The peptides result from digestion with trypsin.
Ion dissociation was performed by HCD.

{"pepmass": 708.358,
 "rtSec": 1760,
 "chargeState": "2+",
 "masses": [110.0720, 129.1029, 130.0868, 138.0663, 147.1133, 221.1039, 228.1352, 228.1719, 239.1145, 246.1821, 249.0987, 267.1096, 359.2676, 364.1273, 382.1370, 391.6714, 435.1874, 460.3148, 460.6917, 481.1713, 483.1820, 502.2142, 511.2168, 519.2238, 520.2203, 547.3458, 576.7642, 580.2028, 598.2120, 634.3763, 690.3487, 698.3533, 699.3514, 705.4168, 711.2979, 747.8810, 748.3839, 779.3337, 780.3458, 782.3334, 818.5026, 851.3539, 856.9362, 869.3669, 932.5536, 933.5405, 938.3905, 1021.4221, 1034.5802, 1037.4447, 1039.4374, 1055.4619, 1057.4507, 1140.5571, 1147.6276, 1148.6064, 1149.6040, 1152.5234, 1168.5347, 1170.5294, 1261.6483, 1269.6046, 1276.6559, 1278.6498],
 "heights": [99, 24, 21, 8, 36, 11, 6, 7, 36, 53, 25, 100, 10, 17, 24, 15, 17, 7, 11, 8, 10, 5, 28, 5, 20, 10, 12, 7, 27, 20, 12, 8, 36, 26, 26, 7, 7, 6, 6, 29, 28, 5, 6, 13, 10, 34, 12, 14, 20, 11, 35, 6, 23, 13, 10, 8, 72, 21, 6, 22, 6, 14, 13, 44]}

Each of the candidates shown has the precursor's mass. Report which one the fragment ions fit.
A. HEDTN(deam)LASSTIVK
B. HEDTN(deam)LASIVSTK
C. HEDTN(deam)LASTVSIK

The answer is A, HEDTN(deam)LASSTIVK.

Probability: 99%
Matched peaks:
110.0720 → imm(H)
129.1029 → y1-H2O
130.0868 → y1-NH3
147.1133 → y1
228.1719 → y2-H2O
239.1145 → a2
246.1821 → y2
249.0987 → b2-H2O
267.1096 → b2
359.2676 → y3
364.1273 → b3-H2O
382.1370 → b3
391.6714 → b7^2
435.1874 → b8^2
460.3148 → y4
483.1820 → b4
520.2203 → b10-H2O^2
547.3458 → y5
576.7642 → b11-H2O^2
580.2028 → b5-H2O
598.2120 → b5
634.3763 → y6
699.3514 → prec-H2O^2
705.4168 → y7
711.2979 → b6
782.3334 → b7
818.5026 → y8
851.3539 → b8-H2O
869.3669 → b8
938.3905 → b9-H2O
1034.5802 → y10
1039.4374 → b10-H2O
1057.4507 → b10
1149.6040 → y11
1152.5234 → b11-H2O
1170.5294 → b11
1269.6046 → b12
1278.6498 → y12